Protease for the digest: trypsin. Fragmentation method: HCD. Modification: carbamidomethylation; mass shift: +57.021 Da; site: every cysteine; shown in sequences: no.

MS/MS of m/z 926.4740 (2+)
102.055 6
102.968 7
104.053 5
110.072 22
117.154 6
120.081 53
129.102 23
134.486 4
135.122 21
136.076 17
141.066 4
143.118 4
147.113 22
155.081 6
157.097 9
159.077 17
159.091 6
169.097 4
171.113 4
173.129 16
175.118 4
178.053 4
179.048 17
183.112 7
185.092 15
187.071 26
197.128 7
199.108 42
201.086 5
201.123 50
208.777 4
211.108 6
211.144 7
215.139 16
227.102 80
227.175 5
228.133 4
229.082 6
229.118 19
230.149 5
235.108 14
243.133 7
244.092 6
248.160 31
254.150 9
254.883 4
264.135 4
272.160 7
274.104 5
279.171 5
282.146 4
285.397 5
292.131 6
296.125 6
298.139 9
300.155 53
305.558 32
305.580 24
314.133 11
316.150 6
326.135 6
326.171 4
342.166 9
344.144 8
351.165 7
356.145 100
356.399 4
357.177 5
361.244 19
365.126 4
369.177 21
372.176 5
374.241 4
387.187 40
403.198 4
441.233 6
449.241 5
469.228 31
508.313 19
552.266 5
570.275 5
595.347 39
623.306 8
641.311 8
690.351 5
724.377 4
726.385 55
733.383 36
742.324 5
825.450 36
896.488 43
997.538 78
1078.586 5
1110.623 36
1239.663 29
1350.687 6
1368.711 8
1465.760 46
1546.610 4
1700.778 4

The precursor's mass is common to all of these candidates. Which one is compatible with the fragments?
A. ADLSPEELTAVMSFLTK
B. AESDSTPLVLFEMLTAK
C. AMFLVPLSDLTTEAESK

Option A: ADLSPEELTAVMSFLTK. Matching b and y ions: 18 for A, 2 for B and 2 for C.

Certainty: confident
Ions assigned: 147.11 y1 +K; 248.16 y2 +T; 361.24 y3 +L; 508.31 y4 +F; 595.35 y5 +S; 726.39 y6 +M; 825.45 y7 +V; 896.49 y8 +A; 997.54 y9 +T; 1110.62 y10 +L; 1239.66 y11 +E; 1368.71 y12 +E; 1465.76 y13 +P; 733.38 y13++; 187.07 b2 +AD; 300.16 b3 +L; 387.19 b4 +S; 742.32 b7 +PEE; 129.10 y1-H2O; 230.15 y2-H2O; 1350.69 y12-H2O; 724.38 y13-H2O++; 282.15 b3-H2O; 369.18 b4-H2O; 159.08 a2; 272.16 a3; 143.12 internal AV-CO; 157.10 internal SP-CO; 171.11 internal AV; 173.13 internal LS-CO; 183.11 internal LS-H2O; 185.09 internal SP; 197.13 internal LT-H2O; 199.11 internal PE-CO; 201.12 internal LS; 215.14 internal LT; 227.10 internal PE; 229.12 internal DL; 235.11 internal SF; 243.13 internal EL; 296.13 internal SPE-H2O; 298.14 internal DLS-H2O; 314.13 internal SPE; 316.15 internal DLS; 356.15 internal PEE; 372.18 internal EEL; 403.20 internal TAVM; 449.24 internal SFLT; 469.23 internal PEEL; 570.28 internal PEELT; 641.31 internal PEELTA; 102.06 imm. E; 104.05 imm. M; 120.08 imm. F